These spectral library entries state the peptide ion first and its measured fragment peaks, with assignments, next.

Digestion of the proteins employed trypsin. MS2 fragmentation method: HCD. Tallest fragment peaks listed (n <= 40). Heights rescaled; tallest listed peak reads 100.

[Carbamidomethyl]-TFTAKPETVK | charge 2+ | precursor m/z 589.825
84.081 34 immonium K-NH3
86.060 38
86.097 15
113.071 8
120.081 28 immonium F
129.102 52 y1-H2O
130.086 29 y1-NH3
131.081 60 a1
138.091 13
147.112 45 y1
158.092 18
200.139 7 internal AK
227.102 10 internal PE
233.128 21
234.124 8
246.179 10 y2
260.139 9
278.149 100 a2
306.144 23 b2
310.138 6 internal PET-H2O
328.148 13 internal PET
347.228 12 y3
389.180 7 b3-H2O
407.192 8 b3
427.218 10 internal PETV
437.255 8 y8++
460.216 9 b4-H2O
510.792 8 y9++
528.294 41
544.280 37
555.312 9 y5-H2O
567.312 14
567.808 16
573.323 60 y5
580.817 30 parent-H2O++
701.417 12 y6
727.399 7
772.457 15 y7
873.502 69 y8
1020.570 11 y9
P(correct): 0.85